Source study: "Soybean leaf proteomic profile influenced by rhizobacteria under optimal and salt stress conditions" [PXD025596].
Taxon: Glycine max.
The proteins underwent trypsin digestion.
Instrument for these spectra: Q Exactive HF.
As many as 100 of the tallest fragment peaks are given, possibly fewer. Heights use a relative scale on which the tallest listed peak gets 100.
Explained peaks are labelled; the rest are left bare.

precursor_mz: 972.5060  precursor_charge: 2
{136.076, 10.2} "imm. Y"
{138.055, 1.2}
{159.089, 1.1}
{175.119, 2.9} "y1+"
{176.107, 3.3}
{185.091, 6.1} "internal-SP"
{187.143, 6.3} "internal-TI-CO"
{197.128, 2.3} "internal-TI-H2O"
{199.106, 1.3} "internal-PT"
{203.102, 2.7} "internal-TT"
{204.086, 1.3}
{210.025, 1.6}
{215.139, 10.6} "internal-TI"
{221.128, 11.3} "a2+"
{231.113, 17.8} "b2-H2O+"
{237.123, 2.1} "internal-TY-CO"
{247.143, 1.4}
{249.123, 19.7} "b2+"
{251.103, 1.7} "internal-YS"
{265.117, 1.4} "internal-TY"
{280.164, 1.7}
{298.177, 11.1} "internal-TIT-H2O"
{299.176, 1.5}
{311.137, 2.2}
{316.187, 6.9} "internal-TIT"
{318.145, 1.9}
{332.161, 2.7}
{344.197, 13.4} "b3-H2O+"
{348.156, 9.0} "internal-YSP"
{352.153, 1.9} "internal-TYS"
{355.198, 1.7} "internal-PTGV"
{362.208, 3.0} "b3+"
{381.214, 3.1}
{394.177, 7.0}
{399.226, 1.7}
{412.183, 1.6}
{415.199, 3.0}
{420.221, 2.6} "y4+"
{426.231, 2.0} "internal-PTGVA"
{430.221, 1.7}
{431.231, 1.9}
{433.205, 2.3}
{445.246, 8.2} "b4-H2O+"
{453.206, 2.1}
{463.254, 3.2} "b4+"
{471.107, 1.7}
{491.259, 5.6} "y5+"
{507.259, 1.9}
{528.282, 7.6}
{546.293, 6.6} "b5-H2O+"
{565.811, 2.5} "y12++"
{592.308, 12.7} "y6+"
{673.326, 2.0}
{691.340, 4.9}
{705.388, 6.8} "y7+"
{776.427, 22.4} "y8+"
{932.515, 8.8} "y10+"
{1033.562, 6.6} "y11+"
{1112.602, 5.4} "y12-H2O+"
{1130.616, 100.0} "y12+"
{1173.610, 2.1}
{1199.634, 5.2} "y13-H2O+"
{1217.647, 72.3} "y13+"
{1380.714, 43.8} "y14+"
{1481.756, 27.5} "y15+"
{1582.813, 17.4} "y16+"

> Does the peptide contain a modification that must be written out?
No, there is none to report.

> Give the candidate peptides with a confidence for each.
FTITTYSPTGVAITASGTR [0.99]